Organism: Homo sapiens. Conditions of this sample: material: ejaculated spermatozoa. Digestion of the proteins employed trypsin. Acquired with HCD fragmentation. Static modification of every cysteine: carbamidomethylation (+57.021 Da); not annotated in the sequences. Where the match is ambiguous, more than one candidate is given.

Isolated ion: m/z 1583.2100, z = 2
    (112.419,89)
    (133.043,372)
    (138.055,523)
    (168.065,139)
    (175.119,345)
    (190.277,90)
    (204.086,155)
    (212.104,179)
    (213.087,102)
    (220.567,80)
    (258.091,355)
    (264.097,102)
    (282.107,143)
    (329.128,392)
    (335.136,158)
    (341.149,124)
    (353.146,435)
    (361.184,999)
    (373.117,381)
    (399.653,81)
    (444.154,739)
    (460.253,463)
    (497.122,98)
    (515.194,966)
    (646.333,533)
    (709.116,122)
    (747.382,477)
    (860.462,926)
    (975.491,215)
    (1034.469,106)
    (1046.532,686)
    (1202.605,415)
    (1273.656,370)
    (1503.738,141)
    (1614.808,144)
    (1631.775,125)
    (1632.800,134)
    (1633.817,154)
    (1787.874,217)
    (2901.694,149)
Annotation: {"175.119": "y1", "361.184": "y3", "460.253": "y4", "646.333": "y5", "747.382": "y6", "860.462": "y7", "975.491": "y8", "1046.532": "y9", "1202.605": "y11", "1273.656": "y12", "1503.738": "y14", "1787.874": "y17", "213.087": "b2", "373.117": "b3", "444.154": "b4", "515.194": "b5", "212.104": "internal-PN", "258.091": "internal-PC", "329.128": "internal-PCA", "341.149": "internal-PNE", "133.043": "immonium C(cam)"}
ID: DPCAAPNEGFCSAGVQTEAGVADLTWVGER as its M+1 isotope
Match confidence: fairly high
Modified residues: only the fixed ones
Elemental formula: C133H202N38O48S2
Calculated monoisotopic mass: 3163.3975 Da
Explained intensity: 76%
Cleavages seen: 16 of 29
Taxon: Homo sapiens
Observed mass: 3164.405 Da (M+1 peak)
Order taken from the database: D1-P2, P6-A13, G14-Q16, T17-E18, G20-V21, G28-E29